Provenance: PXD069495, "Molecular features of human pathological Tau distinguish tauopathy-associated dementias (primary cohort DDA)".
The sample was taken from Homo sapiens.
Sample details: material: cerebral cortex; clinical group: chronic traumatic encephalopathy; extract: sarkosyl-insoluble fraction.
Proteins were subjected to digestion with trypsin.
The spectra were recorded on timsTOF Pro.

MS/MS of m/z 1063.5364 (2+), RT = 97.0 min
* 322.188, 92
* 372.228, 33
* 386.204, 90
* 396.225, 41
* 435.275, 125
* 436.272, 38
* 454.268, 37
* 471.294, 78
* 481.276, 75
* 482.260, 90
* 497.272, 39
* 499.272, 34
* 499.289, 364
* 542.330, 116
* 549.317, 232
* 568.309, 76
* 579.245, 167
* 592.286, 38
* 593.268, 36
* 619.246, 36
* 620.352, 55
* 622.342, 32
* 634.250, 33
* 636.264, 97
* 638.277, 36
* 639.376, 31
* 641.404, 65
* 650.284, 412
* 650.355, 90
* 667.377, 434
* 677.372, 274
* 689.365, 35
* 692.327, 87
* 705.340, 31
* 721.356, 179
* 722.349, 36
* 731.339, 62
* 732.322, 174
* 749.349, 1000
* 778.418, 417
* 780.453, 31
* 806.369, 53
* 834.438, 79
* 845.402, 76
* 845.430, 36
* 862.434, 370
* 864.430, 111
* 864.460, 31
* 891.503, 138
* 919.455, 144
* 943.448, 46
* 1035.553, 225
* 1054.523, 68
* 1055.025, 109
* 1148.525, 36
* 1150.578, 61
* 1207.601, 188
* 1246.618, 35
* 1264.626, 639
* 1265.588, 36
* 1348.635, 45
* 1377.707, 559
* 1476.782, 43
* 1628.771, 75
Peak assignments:
y2 +FR: 322.188
y3 +L: 435.275
y4 +N: 549.317
y5 +A: 620.352
y6 +G: 677.372
y7 +T: 778.418
y8 +L: 891.503
y10 +GS: 1035.553
y11 +D: 1150.578
y12 +G: 1207.601
y13 +G: 1264.626
y14 +I: 1377.707
y14++: 689.365
y15 +V: 1476.782
b4: 386.204
b5 +L: 499.289
b6 +C[+47.9847]: 650.284
b7 +V: 749.349
b8 +I: 862.434
b9 +G: 919.455
b12 +GDG: 1148.525
b14 +SL: 1348.635
y13-H2O: 1246.618
b5-H2O: 481.276
b5-NH3: 482.260
b7-H2O: 731.339
b7-NH3: 732.322
b8-NH3: 845.402
a5: 471.294
a7: 721.356
a8: 834.438
p-H2O++: 1054.523
p-NH3++: 1055.025
Ranked matches:
1. GITNLC[+47.9847]VIGGDGSLTGANLFR: 0.45
2. GITNLC[+47.9847]VIGGDGSLTGANIFR: 0.45
The sequence fits with Ile and with Leu.
Measured neutral mass: 2125.058 Da